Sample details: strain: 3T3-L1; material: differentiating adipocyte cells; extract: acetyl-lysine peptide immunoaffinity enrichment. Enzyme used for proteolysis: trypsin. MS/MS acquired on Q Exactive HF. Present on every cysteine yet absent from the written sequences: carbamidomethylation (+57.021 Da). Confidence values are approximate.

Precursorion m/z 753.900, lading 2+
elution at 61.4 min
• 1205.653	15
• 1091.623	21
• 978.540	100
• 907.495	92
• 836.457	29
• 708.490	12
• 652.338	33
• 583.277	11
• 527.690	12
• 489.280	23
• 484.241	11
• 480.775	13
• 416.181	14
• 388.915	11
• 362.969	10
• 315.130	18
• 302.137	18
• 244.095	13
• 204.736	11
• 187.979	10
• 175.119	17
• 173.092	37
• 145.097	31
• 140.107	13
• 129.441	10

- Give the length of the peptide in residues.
  13 residues long.

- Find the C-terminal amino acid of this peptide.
  Arginine, R.

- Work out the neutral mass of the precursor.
  The m/z less the proton mass (1.00728), all multiplied by 2, is 1505.785 Da.

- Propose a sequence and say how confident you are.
  TAENLAAK(+56.03)YNISR, strong

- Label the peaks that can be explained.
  {"a2+": 145.097, "b2+": 173.092, "y1+": 175.119, "int(EN)": 244.095, "b3+": 302.137, "int(AEN)": 315.130, "b4+": 416.181, "y8-H2O++": 480.775, "y4+": 489.280, "b6-NH3+": 583.277, "y5+": 652.338, "y6+": 836.457, "y7+": 907.495, "y8+": 978.540, "y9+": 1091.623, "y10+": 1205.653}

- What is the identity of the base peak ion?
  What appears at m/z 978.540 is y8+, namely the last 8 residues (AAKYNISR), charge 1+.

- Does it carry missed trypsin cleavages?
  No missed cleavages.

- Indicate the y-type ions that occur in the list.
  y1, y4, y5, y6, y7, y8, y9 and y10.

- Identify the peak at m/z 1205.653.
  Assignment for m/z 1205.653: y10+, i.e. the last 10 residues (NLAAKYNISR), charge 1+.